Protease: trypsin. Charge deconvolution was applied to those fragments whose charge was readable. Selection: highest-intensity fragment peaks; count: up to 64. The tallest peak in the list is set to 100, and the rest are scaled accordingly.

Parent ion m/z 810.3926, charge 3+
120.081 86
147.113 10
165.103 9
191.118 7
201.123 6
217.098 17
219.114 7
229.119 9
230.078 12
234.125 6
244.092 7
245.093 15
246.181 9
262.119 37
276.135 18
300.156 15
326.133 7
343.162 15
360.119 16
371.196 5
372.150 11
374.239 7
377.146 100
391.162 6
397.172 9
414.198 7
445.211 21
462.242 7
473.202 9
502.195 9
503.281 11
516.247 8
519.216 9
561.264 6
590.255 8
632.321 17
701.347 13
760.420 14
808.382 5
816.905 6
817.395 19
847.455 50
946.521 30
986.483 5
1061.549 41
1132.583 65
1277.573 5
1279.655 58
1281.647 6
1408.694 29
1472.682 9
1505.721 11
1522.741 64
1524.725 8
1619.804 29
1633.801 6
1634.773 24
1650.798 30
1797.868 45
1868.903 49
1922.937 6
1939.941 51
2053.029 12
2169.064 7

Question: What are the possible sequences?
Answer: FNDLAAFQNEFADVSKEEQVK
Probability correct: 0.99

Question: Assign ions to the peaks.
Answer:
m/z 120.081: imm(F)
m/z 147.113: y1
m/z 191.118: internal-AF-CO
m/z 201.123: internal-DL-CO
m/z 219.114: internal-AF
m/z 229.119: internal-DL
m/z 230.078: internal-ND
m/z 234.125: a2
m/z 244.092: internal-NE
m/z 245.093: b2-NH3
m/z 246.181: y2
m/z 262.119: b2
m/z 276.135: internal-FQ
m/z 300.156: internal-DLA
m/z 343.162: internal-NDL
m/z 360.119: b3-NH3
m/z 372.150: internal-QNE
m/z 374.239: y3
m/z 377.146: b3
m/z 391.162: internal-NEF
m/z 414.198: internal-NDLA
m/z 473.202: b4-NH3
m/z 503.281: y4
m/z 519.216: internal-FQNE
m/z 561.264: b5
m/z 632.321: y5
m/z 760.420: y6
m/z 816.905: y14-H2O²⁺
m/z 817.395: y14-NH3²⁺
m/z 847.455: y7
m/z 946.521: y8
m/z 1061.549: y9
m/z 1132.583: y10
m/z 1279.655: y11
m/z 1408.694: y12
m/z 1505.721: y13-NH3
m/z 1522.741: y13
m/z 1650.798: y14
m/z 1868.903: y16
m/z 1939.941: y17
m/z 2053.029: y18